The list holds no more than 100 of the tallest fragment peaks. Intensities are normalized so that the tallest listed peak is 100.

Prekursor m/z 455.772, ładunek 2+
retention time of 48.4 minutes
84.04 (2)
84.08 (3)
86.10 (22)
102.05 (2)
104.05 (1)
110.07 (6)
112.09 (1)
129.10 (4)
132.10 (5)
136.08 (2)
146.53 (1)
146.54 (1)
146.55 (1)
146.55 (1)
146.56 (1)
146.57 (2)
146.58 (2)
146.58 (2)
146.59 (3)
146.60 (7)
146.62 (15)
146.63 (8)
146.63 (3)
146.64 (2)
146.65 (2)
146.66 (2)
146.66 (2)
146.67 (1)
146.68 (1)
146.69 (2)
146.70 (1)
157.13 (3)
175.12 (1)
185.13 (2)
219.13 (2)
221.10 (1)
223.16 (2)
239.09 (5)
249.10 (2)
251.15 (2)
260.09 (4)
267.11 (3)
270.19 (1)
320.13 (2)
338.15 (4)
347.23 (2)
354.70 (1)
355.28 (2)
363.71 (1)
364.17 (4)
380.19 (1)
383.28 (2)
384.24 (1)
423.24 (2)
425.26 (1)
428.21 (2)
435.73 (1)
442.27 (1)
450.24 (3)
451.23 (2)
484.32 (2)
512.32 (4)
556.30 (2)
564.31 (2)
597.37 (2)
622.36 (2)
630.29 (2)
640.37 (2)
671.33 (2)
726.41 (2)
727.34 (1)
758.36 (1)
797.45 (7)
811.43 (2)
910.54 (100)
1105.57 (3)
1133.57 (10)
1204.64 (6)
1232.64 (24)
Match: LAEHIKSL
Confidence: confident, 99%
Formula: C41H71N11O12 | Theoretical neutral mass: 909.5284 Da | Cleavages seen: 7 of 7 | From protein: Integrator complex subunit 3 (INTS3, Q68E01) | Protein positions: 888-895 | Precursor neutral mass: 909.529 Da
Explained peaks:
y1	132.10
y2	219.13
y3	347.23
y5	597.37
y6	726.41
y6 2+	363.71
y7	797.45
b2	185.13
b4	451.23
b5	564.31
y6-H2O 2+	354.70
a2	157.13
a4	423.24
parent	910.54
E-H2O immonium	84.04
K-NH3 immonium	84.08
L/I immonium	86.10
E immonium	102.05
H immonium	110.07

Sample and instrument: The sample comes from Homo sapiens. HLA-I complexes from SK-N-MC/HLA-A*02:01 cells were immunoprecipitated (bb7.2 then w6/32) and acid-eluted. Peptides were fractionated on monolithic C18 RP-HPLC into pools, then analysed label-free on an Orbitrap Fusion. Sample details: run type: fraction series; strain: SK-N-MC expressing HLA-A*02:01; material: cells; health: Ewing sarcoma; treatment: untreated; extract: HLA class I peptides (bb7.2 immunoprecipitation); fraction: 10. Protease digestion: not performed. Instrument | Orbitrap Fusion.